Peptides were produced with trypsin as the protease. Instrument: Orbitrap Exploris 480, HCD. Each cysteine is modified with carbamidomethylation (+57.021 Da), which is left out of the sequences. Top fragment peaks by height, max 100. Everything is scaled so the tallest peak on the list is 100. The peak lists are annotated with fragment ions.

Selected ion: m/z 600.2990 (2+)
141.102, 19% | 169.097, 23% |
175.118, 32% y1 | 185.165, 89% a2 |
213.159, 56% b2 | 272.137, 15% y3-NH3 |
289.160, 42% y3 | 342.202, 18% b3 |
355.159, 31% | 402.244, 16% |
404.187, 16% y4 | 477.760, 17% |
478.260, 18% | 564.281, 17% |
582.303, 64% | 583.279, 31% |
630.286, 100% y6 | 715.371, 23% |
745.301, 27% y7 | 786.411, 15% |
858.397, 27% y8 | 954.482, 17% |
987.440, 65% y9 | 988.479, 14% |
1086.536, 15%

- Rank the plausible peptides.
  LVEIDPEN(deam)GGR, 99%

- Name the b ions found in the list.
  b2 and b3.

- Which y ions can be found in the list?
  y1, y3, y4, y6, y7, y8 and y9.

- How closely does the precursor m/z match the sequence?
  The theoretical value, m/z 600.2988, yields a relative error of +0.4 ppm.

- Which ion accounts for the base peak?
  mz=630.286; ion=y6; description=the last 6 residues (PENGGR), charge 1+